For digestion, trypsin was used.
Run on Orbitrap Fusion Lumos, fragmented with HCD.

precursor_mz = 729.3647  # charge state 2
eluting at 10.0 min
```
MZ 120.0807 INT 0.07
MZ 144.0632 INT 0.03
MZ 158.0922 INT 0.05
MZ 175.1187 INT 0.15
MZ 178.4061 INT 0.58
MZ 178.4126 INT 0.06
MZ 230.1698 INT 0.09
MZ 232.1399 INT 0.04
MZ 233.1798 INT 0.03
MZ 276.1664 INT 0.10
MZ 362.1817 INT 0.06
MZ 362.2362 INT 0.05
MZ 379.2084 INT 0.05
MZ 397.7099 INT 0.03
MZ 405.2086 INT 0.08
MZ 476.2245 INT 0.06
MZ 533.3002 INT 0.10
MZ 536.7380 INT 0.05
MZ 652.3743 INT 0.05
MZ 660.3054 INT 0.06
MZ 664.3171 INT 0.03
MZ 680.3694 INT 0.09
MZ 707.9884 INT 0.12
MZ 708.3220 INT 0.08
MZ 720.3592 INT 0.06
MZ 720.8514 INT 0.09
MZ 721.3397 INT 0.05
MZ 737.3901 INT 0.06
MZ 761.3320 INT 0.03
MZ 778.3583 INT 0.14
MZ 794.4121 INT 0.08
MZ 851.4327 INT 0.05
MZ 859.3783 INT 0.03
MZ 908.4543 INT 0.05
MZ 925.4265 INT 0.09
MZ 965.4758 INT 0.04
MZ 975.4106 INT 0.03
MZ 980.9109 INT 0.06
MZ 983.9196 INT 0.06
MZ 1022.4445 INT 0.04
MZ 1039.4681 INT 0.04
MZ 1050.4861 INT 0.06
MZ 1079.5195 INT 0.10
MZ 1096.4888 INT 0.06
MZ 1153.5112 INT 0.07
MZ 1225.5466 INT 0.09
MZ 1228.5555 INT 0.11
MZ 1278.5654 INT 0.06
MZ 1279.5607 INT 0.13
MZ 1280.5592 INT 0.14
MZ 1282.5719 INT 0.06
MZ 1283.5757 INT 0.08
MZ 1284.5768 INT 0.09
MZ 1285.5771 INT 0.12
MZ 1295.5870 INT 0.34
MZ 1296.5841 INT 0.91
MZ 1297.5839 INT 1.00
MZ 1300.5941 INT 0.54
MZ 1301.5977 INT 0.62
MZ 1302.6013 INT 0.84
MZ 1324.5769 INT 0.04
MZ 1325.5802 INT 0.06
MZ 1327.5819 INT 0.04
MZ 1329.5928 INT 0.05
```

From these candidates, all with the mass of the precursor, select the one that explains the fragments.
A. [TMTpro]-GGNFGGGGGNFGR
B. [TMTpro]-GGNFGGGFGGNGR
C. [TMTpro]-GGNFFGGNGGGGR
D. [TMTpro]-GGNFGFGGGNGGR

Answer: A
Compare the matched b and y ions: 18 for A, 14 for B, 9 for C and 11 for D.

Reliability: secure, 99%
Fragment annotation:
m/z 120.0807: Imm-F
m/z 158.0922: y1-17
m/z 175.1187: y1
m/z 232.1399: y2
m/z 362.1817: y3-17
m/z 362.2362: b1
m/z 379.2084: y3
m/z 476.2245: y4-17
m/z 533.3002: b3
m/z 652.3743: a4
m/z 664.3171: y7
m/z 680.3694: b4
m/z 720.3592: precursor-18^2
m/z 720.8514: precursor-17^2
m/z 721.3397: y8
m/z 737.3901: b5
m/z 761.3320: y9-17
m/z 778.3583: y9
m/z 794.4121: b6
m/z 851.4327: b7
m/z 908.4543: b8
m/z 925.4265: y10
m/z 965.4758: b9
m/z 1022.4445: y11-17
m/z 1039.4681: y11
m/z 1079.5195: b10
m/z 1096.4888: y12